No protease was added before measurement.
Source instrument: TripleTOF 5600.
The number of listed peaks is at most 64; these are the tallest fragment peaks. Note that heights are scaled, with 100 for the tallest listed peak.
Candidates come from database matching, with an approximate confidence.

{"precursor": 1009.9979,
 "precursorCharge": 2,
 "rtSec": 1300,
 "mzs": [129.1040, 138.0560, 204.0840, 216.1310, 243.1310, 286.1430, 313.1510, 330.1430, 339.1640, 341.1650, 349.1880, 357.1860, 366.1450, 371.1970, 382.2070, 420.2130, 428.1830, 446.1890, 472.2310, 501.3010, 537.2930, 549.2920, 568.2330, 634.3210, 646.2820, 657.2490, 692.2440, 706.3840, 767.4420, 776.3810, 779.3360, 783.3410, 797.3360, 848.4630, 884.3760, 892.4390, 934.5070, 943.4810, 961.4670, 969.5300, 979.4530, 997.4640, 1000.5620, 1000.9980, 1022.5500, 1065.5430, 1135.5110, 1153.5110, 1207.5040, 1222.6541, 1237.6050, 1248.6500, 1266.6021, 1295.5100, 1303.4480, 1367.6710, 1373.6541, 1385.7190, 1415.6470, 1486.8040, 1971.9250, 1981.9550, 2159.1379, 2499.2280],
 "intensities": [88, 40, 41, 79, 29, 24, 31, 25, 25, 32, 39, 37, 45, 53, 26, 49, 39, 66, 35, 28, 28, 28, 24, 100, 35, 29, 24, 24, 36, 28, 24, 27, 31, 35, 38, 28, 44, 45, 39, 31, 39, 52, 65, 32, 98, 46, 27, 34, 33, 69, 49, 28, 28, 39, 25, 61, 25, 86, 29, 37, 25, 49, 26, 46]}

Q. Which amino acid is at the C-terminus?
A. It is aspartate (D).

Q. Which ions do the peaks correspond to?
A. [(420.2130, "y4"), (634.3210, "y6"), (848.4630, "y8"), (1022.5500, "y10"), (1222.6541, "y12"), (1385.7190, "y13"), (1486.8040, "y14"), (446.1890, "b4"), (797.3360, "b7"), (884.3760, "b8"), (997.4640, "b9"), (943.4810, "b18++"), (313.1510, "b3-H2O"), (428.1830, "b4-H2O"), (779.3360, "b7-H2O"), (979.4530, "b9-H2O"), (1153.5110, "b11-H2O"), (1367.6710, "b13-H2O"), (934.5070, "b18-H2O++"), (1000.9980, "p-H2O++")]

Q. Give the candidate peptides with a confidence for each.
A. DSKDSTYSLSSTLTLSKAD
Posterior probability: 99%

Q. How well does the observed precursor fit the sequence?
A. +6.0 ppm, based on a calculated m/z of 1009.9919.

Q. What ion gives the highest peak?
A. m/z 634.3210 is y6: the last 6 residues (TLSKAD), charge 1+.

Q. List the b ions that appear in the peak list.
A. b4, b7, b8, b9 and b18.